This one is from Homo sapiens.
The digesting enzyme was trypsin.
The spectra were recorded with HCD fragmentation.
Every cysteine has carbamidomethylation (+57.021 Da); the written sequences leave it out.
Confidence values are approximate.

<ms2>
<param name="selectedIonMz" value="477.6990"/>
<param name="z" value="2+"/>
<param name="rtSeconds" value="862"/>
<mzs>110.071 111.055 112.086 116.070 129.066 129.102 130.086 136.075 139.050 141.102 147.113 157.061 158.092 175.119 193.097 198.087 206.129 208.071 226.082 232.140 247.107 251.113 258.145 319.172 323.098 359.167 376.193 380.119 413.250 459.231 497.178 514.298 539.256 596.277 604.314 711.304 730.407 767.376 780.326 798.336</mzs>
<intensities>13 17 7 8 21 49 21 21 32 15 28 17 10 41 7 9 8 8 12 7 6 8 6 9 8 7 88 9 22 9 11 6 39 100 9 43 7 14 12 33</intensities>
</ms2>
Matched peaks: y6 596.28, y4 376.19, y7 711.30, y1 175.12, y5 539.26, y8 798.34, b2-H2O 139.05, a2 129.07, immonium Y 136.08, b2 157.06, y8-H2O 780.33, b3-H2O 226.08, y1-NH3 158.09, y3 319.17, y4-NH3 359.17, immonium R-NH3 112.09, y2 232.14
Candidate peptides:
#1 (ac)-GGSDGYGSGR, 99%
Modified residues: acetylation on the N-terminus; Bonds covered: 8 of 9; Source protein: Heterogeneous nuclear ribonucleoproteins A2/B1 (HNRNPA2B1, P22626); Position in protein: 229-238; Protein's organism: Homo sapiens; Stretches of unproven order: G1-G2